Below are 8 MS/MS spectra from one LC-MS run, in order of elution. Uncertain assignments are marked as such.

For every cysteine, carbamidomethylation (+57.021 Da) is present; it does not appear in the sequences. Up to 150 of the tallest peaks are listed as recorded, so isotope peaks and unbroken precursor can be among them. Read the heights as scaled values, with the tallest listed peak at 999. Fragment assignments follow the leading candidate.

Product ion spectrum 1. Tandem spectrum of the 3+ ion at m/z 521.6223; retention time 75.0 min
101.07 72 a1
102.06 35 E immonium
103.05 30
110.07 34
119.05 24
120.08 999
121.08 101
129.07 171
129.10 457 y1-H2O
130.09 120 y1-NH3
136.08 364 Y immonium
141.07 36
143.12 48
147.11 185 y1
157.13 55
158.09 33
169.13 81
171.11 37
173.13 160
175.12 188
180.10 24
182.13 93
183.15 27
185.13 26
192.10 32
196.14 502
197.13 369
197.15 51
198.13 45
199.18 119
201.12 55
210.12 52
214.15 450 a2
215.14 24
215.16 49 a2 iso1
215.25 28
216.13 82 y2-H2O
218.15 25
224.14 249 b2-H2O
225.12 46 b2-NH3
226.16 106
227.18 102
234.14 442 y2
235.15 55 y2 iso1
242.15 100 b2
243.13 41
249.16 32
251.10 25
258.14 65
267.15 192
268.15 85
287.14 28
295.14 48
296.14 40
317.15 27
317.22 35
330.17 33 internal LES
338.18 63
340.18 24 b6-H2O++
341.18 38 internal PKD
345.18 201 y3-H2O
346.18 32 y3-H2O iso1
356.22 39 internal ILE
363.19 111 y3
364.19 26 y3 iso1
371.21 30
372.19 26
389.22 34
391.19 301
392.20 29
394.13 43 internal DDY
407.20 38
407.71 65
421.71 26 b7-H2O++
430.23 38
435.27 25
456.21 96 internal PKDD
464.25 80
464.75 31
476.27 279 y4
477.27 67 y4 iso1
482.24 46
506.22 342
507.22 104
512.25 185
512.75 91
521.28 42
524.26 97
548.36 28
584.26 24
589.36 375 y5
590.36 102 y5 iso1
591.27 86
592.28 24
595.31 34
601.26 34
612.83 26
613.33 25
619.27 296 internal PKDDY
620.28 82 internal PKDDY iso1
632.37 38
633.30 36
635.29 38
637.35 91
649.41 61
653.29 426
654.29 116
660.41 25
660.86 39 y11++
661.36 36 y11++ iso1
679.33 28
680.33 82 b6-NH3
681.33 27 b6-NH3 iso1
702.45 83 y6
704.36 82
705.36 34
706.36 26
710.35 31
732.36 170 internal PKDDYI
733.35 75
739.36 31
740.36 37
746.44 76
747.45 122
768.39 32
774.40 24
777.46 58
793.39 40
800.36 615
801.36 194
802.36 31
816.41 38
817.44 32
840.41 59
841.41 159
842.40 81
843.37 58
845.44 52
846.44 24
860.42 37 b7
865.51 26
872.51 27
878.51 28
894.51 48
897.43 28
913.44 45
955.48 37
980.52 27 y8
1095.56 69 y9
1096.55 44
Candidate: QIPKDDYIILESK isolated at M+1
ID confidence: 99%
Mods: none
Share of listed intensity explained: 35%
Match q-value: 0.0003

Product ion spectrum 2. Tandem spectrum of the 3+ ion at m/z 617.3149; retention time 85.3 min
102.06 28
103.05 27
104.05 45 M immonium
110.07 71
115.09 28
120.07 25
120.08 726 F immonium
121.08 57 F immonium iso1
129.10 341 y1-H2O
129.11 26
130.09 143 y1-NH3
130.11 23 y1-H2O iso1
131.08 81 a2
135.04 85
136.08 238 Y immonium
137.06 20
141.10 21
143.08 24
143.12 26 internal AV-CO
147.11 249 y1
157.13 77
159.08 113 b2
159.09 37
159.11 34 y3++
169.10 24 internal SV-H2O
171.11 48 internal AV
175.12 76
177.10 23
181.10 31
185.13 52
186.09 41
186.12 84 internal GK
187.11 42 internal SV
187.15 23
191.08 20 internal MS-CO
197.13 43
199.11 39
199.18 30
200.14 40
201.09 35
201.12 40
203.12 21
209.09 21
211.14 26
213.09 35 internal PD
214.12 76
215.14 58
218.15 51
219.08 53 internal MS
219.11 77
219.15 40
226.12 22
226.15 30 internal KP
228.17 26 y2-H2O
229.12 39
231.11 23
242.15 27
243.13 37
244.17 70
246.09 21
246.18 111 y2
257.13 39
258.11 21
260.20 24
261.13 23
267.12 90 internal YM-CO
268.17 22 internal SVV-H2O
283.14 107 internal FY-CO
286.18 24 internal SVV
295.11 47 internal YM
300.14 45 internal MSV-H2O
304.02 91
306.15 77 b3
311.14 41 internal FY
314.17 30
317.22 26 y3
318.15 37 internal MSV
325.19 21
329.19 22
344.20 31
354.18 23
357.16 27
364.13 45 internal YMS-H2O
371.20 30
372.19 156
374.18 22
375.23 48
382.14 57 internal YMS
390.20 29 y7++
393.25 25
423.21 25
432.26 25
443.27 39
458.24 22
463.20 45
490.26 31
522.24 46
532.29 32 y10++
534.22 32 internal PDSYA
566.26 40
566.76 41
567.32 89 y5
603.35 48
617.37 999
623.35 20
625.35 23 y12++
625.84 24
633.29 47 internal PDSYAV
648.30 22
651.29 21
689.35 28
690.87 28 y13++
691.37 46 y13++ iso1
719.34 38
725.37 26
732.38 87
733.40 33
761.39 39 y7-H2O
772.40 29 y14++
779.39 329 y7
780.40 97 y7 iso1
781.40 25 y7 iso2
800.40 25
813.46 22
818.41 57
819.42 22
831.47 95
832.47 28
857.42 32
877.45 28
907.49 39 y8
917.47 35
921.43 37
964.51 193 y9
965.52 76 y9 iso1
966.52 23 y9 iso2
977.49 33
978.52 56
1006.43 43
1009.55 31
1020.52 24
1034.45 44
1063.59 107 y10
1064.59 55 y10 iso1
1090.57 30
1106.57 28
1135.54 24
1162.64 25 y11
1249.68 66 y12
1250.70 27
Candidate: TGFYMSVVGKPDSYAVK isolated at M+1
ID confidence: 99%
Mods: none
Share of listed intensity explained: 50%
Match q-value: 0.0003

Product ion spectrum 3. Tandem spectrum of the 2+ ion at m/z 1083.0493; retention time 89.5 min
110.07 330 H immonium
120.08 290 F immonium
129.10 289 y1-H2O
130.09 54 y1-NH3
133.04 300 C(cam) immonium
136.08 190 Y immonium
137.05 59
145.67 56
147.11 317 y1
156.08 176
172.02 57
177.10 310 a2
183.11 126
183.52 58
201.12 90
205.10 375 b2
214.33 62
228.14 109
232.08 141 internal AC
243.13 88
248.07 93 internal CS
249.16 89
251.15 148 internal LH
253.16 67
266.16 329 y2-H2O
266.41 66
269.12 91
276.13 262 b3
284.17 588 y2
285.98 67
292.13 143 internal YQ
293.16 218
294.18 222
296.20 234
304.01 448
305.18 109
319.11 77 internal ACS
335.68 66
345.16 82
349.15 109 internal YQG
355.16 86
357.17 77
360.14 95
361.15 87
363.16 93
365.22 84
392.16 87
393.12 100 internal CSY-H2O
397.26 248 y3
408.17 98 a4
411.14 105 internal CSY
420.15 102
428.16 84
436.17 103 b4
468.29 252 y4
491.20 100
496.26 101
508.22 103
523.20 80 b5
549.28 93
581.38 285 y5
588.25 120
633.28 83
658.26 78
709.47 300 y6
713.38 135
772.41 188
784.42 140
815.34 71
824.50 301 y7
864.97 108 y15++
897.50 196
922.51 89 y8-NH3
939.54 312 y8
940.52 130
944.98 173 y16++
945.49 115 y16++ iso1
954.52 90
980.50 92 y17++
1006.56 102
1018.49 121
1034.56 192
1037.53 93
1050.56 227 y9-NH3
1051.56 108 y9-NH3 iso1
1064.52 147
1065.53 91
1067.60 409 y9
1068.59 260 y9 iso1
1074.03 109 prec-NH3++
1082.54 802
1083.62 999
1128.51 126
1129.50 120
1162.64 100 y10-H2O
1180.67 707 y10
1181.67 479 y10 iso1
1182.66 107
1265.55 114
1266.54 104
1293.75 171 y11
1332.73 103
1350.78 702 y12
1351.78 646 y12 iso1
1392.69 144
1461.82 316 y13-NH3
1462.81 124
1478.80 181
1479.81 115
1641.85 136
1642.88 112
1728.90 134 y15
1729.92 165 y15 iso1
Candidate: GFACSYQGILQDDKLALHK isolated at M+1
ID confidence: 99%
Mods: only the fixed ones
Share of listed intensity explained: 56%
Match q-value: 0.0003

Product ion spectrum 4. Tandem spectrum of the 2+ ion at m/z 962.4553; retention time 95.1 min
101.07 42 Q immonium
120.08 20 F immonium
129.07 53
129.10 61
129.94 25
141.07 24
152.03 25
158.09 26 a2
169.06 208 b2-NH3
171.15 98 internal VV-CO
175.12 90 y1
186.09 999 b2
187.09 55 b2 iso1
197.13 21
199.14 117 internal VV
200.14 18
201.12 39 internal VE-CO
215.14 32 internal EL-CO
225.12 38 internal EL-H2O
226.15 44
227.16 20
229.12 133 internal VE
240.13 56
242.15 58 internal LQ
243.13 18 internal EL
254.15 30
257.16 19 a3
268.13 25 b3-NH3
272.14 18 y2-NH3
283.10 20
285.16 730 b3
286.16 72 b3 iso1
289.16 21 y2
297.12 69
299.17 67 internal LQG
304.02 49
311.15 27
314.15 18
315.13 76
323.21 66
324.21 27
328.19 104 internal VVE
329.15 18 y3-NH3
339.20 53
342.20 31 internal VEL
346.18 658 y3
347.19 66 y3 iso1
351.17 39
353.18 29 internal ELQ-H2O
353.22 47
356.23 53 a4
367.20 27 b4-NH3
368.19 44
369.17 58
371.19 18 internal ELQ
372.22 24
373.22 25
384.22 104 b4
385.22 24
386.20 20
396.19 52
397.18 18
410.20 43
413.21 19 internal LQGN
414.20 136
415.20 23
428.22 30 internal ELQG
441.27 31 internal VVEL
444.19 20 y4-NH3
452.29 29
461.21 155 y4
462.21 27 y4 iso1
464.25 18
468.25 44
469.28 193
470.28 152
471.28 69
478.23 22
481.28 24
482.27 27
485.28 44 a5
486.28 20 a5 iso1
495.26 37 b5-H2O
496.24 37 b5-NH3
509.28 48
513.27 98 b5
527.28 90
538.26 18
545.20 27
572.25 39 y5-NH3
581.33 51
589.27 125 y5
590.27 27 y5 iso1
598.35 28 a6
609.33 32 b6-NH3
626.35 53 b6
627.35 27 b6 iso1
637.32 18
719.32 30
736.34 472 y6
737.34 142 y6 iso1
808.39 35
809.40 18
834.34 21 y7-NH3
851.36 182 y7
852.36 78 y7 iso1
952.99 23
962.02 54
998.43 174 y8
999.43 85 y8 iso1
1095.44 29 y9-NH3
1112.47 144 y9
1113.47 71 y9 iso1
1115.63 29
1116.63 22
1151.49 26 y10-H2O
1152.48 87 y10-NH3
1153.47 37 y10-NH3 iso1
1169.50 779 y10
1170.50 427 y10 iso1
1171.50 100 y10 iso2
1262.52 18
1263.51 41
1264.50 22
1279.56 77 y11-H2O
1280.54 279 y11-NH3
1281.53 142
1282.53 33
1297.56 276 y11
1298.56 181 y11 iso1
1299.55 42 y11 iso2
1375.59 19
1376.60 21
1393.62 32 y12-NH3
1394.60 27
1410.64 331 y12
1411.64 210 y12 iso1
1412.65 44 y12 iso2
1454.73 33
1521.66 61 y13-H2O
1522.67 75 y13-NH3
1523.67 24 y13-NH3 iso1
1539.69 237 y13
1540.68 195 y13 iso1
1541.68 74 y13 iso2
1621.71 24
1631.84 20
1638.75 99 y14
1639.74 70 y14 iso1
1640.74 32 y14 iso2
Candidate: GQVVELQGNFDFQDGNR isolated at M+1
ID confidence: 99%
Mods: none
Share of listed intensity explained: 78%
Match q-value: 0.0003

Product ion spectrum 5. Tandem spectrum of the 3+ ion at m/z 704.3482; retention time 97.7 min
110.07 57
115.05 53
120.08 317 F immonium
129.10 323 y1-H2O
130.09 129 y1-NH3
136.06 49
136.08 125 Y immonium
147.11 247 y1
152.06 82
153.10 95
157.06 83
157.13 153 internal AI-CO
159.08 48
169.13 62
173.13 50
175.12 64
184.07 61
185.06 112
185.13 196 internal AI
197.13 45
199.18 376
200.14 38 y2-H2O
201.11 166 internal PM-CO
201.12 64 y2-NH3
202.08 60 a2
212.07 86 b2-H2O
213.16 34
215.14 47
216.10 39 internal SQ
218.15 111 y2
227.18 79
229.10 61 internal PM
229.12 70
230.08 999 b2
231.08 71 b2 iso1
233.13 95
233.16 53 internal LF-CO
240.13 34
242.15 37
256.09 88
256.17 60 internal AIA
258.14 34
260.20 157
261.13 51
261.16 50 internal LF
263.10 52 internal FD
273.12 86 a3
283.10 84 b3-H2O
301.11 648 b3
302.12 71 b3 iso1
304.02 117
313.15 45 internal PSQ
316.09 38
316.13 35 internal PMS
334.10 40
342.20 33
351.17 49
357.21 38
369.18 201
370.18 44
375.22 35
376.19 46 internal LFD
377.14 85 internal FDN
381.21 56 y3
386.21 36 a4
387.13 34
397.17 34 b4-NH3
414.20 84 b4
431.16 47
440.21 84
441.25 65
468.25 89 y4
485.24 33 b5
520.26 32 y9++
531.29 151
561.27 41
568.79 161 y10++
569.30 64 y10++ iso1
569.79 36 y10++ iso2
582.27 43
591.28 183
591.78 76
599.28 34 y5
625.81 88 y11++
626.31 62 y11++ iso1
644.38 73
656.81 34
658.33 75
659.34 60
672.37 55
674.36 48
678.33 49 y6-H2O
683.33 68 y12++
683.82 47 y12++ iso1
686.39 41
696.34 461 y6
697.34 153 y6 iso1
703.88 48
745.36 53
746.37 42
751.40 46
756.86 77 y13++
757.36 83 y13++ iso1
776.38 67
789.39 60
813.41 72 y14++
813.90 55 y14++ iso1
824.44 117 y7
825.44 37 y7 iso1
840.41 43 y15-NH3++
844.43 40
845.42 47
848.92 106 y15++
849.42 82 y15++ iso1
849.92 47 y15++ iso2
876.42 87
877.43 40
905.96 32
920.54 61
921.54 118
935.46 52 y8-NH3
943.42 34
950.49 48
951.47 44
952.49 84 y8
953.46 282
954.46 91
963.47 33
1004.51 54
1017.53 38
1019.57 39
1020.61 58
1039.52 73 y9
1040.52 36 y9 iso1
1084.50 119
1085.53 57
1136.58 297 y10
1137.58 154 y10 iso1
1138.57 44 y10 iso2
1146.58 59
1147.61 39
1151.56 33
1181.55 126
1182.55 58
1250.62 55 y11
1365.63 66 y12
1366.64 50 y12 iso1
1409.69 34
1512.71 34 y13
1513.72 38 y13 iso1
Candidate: NN(+0.98)AIALFDNPSQKPMSYAK isolated at M+1
ID confidence: 50%
Next best: N(+0.98)NAIALFDNPSQKPMSYAK isolated at M+1 40%

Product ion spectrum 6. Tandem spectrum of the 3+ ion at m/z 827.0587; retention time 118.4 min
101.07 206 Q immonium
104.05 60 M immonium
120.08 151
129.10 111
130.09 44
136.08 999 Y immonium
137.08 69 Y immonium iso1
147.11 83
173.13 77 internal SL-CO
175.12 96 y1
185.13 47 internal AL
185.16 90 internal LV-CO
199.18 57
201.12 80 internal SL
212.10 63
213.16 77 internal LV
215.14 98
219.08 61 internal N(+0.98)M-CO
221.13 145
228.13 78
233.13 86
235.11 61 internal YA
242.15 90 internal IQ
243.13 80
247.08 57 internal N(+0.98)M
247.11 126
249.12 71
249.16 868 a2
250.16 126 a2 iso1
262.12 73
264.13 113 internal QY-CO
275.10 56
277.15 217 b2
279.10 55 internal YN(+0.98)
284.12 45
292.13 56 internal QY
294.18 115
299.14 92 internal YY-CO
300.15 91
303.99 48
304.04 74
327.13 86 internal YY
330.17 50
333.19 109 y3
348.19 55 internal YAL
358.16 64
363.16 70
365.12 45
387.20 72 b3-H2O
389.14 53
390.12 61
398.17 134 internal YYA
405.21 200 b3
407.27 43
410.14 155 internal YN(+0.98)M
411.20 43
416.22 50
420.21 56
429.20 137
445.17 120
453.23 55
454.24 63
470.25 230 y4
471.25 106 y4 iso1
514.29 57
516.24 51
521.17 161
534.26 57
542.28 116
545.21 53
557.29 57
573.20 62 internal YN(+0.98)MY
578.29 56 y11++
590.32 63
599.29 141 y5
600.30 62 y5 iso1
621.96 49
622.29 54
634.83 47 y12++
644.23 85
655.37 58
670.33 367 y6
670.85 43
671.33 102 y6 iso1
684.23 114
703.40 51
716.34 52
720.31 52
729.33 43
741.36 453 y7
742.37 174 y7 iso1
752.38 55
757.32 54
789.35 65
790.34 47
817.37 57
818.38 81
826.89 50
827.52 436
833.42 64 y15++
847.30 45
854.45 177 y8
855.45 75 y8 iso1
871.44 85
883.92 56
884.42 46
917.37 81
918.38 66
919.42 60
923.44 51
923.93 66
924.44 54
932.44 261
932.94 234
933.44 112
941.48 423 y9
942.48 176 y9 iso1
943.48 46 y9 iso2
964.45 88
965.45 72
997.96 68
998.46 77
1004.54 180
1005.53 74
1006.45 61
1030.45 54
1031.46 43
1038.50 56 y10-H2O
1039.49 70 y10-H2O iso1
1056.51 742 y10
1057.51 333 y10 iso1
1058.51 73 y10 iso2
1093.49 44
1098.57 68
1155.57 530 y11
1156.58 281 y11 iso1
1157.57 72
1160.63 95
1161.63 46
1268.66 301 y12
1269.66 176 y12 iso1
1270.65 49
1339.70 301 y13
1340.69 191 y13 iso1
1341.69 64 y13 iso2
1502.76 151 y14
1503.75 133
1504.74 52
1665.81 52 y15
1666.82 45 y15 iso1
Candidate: YIQYN(+0.98)MYYALVDSLAAEHSAR
ID confidence: 85%
Mods: deamidation on N5
Share of listed intensity explained: 60%

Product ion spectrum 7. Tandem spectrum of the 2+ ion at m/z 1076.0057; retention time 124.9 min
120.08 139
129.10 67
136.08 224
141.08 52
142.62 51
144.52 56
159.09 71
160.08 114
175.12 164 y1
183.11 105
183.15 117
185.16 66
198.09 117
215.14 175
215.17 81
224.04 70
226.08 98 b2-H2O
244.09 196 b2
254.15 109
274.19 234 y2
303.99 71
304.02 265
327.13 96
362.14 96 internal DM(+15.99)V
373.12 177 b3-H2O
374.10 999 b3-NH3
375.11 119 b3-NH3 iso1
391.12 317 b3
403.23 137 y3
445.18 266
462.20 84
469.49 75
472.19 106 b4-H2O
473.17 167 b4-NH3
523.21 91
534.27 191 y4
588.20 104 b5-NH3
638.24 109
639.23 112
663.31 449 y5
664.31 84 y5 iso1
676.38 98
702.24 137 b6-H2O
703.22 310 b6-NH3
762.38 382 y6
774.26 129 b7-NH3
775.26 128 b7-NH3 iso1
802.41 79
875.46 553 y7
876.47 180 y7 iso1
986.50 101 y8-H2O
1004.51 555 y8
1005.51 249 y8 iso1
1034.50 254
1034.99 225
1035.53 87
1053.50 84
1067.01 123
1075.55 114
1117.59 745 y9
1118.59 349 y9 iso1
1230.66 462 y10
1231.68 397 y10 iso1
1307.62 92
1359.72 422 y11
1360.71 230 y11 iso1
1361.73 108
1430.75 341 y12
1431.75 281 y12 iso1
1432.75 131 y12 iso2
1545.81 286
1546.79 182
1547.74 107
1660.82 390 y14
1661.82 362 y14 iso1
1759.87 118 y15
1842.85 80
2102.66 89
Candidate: QDM(+15.99)VDDAELLELVEMEVR isolated at M+1
ID confidence: 99%
Mods: oxidation on M3
Share of listed intensity explained: 69%
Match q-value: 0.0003

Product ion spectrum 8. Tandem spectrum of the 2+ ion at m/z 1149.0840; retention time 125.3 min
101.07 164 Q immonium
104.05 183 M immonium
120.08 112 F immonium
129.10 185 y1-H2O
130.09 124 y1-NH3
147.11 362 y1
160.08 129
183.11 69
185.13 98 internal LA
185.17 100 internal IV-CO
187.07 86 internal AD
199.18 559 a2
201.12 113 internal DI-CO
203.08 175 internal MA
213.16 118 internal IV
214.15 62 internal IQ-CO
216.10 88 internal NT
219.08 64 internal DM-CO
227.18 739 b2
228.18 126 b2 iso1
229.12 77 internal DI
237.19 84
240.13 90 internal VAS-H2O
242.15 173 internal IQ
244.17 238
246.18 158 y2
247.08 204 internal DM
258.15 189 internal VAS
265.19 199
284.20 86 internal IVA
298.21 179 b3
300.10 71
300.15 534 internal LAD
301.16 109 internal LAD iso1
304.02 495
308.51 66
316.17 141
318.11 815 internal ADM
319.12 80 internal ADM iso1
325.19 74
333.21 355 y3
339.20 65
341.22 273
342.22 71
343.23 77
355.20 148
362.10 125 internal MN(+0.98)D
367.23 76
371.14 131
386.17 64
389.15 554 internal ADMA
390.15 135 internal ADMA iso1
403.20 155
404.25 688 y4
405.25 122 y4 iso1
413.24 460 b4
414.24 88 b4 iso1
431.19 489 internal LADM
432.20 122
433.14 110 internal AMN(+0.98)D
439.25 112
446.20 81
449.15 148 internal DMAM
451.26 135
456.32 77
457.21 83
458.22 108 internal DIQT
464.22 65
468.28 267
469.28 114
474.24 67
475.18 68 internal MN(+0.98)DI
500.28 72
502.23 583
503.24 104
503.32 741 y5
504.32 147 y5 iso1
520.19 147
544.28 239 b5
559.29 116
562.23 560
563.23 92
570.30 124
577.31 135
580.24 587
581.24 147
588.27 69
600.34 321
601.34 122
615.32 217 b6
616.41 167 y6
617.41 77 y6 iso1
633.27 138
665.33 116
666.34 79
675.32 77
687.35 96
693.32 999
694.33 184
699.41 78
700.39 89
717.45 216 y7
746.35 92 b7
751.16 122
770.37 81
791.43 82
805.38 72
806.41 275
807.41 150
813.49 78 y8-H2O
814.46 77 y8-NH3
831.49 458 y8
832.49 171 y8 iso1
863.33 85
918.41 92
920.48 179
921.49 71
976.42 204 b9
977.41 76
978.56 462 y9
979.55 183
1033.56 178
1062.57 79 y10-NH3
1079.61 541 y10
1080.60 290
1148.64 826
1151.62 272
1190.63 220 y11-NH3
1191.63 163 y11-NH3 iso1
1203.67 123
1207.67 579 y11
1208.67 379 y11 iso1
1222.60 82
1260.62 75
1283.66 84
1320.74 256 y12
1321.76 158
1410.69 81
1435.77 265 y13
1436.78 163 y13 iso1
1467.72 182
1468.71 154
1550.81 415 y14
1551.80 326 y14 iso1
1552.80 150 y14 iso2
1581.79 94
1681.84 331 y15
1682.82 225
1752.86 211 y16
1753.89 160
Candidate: ILADMAMN(+0.98)DIQTFNTIVASVK isolated at M+1
ID confidence: 90%
Mods: deamidation on N8
Share of listed intensity explained: 56%

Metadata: Organism: Helicobacter cinaedi CCUG 18818 = ATCC BAA-847. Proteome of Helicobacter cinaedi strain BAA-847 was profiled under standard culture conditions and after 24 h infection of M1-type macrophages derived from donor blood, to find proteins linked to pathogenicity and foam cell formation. Experimental condition: strain: ATCC BAA-847. The sample was digested using trypsin. Mass spectrometer used: Q Exactive HF.